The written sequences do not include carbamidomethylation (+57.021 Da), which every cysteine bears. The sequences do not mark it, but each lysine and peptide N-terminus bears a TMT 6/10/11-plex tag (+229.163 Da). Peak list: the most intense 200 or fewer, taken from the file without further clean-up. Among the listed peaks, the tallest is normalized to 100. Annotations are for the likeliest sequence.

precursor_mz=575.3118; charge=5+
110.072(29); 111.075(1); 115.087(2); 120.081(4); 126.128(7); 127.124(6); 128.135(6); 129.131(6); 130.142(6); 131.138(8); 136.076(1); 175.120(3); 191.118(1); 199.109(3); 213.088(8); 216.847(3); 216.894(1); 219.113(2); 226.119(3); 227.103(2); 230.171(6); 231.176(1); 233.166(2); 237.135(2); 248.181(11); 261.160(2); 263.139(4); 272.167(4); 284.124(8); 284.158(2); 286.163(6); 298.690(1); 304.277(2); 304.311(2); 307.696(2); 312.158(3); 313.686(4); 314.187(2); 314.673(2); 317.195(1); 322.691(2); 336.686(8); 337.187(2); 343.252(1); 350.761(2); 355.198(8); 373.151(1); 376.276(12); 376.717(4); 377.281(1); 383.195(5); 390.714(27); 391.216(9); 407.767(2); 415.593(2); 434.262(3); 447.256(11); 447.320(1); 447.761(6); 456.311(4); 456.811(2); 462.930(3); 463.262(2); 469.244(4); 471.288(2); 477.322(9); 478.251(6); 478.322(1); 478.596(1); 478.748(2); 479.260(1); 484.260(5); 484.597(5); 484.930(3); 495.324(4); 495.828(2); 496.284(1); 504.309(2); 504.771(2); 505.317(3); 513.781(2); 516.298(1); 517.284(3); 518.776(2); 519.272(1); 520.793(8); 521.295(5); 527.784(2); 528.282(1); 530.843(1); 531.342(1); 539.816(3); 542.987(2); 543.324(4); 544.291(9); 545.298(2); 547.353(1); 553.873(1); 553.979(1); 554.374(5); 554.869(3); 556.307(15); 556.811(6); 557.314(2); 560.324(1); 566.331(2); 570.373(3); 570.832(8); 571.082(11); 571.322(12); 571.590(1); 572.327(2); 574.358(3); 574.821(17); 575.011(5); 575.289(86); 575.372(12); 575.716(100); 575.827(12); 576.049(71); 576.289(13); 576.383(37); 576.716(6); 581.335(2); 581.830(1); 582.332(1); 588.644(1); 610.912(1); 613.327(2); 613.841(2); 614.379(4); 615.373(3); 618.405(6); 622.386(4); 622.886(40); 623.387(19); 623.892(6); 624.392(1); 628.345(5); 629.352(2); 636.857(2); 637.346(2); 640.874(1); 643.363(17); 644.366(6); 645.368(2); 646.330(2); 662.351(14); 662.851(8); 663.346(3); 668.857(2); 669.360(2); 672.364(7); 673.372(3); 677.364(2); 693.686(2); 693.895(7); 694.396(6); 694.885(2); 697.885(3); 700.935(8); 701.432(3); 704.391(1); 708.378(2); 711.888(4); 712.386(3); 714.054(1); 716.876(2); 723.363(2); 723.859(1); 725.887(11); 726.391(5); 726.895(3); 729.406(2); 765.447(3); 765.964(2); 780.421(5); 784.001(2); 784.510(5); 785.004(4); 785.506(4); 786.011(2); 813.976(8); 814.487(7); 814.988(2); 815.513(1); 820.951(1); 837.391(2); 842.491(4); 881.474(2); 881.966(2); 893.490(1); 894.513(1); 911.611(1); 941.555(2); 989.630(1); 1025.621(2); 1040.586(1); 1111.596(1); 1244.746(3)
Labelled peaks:
Imm-H	110.07
Imm-H iso1	111.08
Imm-F	120.08
tag reporter	126.13
tag reporter	127.12
tag reporter	128.14
tag reporter	129.13
tag reporter	130.14
tag reporter	131.14
cleaved tag	230.17
cleaved tag iso1	231.18
int. APD	284.12
y3-H2O²⁺	298.69
y3²⁺	307.70
int. PDV	312.16
y1	376.28
y1 iso1	377.28
int. APDV	383.20
b6²⁺	390.71
b6²⁺ iso1	391.22
b7²⁺	447.26
b7²⁺ iso1	447.76
y6²⁺	471.29
y2	477.32
y2 iso1	478.32
int. EVHI	479.26
y10³⁺	484.26
y10³⁺ iso1	484.60
y10³⁺ iso2	484.93
a4	516.30
y11³⁺	517.28
b8²⁺	520.79
b8²⁺ iso1	521.30
y7²⁺	539.82
b4	544.29
b4 iso1	545.30
b9²⁺	556.31
b9²⁺ iso1	556.81
b9²⁺ iso2	557.31
y8-CH4SO²⁺	581.34
y8²⁺	613.33
y3	614.38
b5	643.36
b5 iso1	644.37
b5 iso2	645.37
b11²⁺	662.35
b11²⁺ iso1	662.85
y9-NH3²⁺	668.86
y9-NH3²⁺ iso1	669.36
y9²⁺	677.36
b12²⁺	711.89
b12²⁺ iso1	712.39
y10-H2O²⁺	716.88
y10²⁺	725.89
y10²⁺ iso1	726.39
y10²⁺ iso2	726.90
y4	729.41
b6	780.42
y5	842.49
y13²⁺	881.47
b7	893.49
y6	941.56
b8	1040.59
b9	1111.60
Candidates:
1. GGAEVHIFAPDVPQM(ox)HVIDHTK (prob. 99%)
PTMs: oxidation on M15 | Precursor mass error: +4.1 ppm | Explained intensity: 31% | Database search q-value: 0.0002 | Observed mass: 2871.523 Da | Order not shown by the fragments: G1-E4, P10-D11

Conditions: Material from Rattus norvegicus was analysed. Experimental condition: material: adenohypophysis; multiplexed conditions: negative control and GnRH (gonadorelin) treated. The peptides result from digestion with trypsin. The instrument in this experiment was Q Exactive HF; ions were fragmented by HCD.